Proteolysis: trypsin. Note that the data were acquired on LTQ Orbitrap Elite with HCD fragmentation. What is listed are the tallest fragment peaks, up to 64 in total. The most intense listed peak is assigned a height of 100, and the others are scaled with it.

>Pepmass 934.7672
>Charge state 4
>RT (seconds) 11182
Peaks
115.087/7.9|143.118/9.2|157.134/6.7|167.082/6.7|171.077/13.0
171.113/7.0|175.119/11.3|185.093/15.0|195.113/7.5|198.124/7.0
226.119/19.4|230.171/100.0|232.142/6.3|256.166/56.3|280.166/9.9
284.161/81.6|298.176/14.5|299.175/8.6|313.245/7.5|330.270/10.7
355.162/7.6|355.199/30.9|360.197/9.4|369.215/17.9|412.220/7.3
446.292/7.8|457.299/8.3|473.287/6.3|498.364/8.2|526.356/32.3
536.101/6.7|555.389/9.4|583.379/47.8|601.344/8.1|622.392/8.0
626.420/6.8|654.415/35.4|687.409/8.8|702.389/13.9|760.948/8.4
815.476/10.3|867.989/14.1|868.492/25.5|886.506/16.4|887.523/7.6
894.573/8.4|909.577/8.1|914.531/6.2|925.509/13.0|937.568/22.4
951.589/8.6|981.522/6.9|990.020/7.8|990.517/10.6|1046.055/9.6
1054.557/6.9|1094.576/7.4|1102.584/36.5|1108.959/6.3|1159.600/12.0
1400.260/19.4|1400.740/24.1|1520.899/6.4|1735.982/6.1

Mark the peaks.
175.119 (y1), 232.142 (y2), 360.197 (y3), 473.287 (y4), 601.344 (y5), 702.389 (y6), 815.476 (y7), 886.506 (y8), 622.392 (y9^2), 867.989 (y13^2), 925.509 (y14^2), 990.020 (y15^2), 1102.584 (y17^2), 1159.600 (y18^2), 1400.260 (y23^2), 1108.959 (y26^3), 171.077 (b2), 284.161 (b3), 355.199 (b4), 412.220 (b5), 937.568 (b8), 868.492 (y8-H2O), 981.522 (y15-NH3^2), 256.166 (a3), 909.577 (a8), 143.118 (internal-GL-CO), 167.082 (internal-PS-H2O), 171.113 (internal-GL), 185.093 (internal-PS), 198.124 (internal-PQ-CO), 226.119 (internal-PQ), 280.166 (internal-PSL-H2O), 298.176 (internal-PSL), 355.162 (internal-PQE), 369.215 (internal-PSLA), 526.356 (internal-PAK(+229.16)), 583.379 (internal-GPAK(+229.16)), 230.171 (cleaved tag), 990.517 (y15^2 M+1)

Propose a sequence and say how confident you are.
1. (+42.01)-AGLAGPAK(+229.16)PSLALNPQEDSQFEK(+229.16)ALTQIQGR | near certain, 99%

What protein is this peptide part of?
MKI67 FHA domain-interacting nucleolar phosphoprotein (Nifk, Q91VE6), residues 2 to 32.

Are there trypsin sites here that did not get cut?
Yes: after K23 (1 in all).

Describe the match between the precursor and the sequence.
Error +1.0 ppm vs. calculated m/z 934.7663.